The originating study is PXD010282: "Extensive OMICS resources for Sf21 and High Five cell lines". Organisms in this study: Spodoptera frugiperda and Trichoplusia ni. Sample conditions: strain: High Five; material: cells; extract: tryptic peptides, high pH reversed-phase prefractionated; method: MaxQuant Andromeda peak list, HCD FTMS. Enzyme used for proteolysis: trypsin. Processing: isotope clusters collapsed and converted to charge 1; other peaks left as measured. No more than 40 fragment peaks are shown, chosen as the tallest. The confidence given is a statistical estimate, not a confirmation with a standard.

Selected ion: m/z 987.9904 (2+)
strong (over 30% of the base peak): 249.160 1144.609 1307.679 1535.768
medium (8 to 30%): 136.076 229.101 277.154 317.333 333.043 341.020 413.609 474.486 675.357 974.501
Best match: YLYPMYGLGELPQGFAR [fairly high, 90%]
PTMs: none
Molecular formula: C94H135N21O24S
Share of listed intensity explained: 84%
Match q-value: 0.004
Specificity: one end was not made by the enzyme
Stretches of unproven order: Y1-L2, P4-M5, G7-L8, G9-L11, P12-R17
Assignments: y(6) = 675.357, y(9) = 974.501, y(11) = 1144.609, y(12) = 1307.679, y(14) = 1535.768, b(2) = 277.154, a(2) = 249.160, int. PM = 229.101, imm Y = 136.076